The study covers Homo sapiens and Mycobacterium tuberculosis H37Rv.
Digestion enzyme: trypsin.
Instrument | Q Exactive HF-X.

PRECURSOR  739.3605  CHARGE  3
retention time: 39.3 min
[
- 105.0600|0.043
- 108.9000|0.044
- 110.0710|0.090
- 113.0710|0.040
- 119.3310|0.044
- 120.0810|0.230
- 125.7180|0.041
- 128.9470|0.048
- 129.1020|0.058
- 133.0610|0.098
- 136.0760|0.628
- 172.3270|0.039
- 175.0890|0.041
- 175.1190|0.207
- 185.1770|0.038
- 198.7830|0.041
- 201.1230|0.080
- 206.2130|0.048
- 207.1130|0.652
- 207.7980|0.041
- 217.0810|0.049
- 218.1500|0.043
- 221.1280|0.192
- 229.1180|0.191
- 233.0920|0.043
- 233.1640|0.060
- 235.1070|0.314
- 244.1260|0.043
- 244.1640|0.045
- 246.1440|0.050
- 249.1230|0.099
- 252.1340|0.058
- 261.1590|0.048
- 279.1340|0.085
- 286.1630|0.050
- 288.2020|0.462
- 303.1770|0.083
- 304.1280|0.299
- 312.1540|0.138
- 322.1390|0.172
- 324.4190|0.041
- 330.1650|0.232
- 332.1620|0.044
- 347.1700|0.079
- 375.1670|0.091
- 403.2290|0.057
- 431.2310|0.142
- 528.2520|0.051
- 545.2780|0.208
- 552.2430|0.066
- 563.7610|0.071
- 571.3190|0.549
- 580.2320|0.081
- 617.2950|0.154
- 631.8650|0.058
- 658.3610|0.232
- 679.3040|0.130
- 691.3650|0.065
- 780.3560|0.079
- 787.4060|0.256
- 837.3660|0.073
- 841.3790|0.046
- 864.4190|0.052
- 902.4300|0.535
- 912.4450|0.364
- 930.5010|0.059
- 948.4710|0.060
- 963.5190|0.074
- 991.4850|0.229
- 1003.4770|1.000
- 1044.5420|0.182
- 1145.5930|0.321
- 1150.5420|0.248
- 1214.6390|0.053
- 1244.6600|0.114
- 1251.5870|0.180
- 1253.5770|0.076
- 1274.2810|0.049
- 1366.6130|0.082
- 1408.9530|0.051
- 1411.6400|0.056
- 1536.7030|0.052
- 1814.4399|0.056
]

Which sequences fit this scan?
AYSAPESEHVTGGPYVPADLR
Estimated probability: 0.99

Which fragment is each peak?
a2+ at 207.1130; immonium Y at 136.0760; y5+ at 571.3190; y2+ at 288.2020; y17++ at 912.4450; y11+ at 1145.5930; b2+ at 235.1070; b3-H2O+ at 304.1280; y19++ at 991.4850; y1+ at 175.1190; y10+ at 1044.5420; b3+ at 322.1390; internal YVPA at 431.2310; internal PESEHV at 679.3040; y12+ at 1244.6600; b4-H2O+ at 375.1670; immonium H at 110.0710; internal PESEH at 580.2320; internal VT at 201.1230; y13++ at 691.3650; y8+ at 930.5010; y3+ at 403.2290; y5++ at 286.1630; internal ES at 217.0810
Looks chimeric with: LDTFTDELNQQR, 2+, precursor 740.36. Ions: b2+ at 229.1180; y2+ at 303.1770; b3+ at 330.1650; y4+ at 545.2780; y5+ at 658.3610; y6+ at 787.4060; y7+ at 902.4300; y8+ at 1003.4770; y9+ at 1150.5420; y10+ at 1251.5870; y11+ at 1366.6130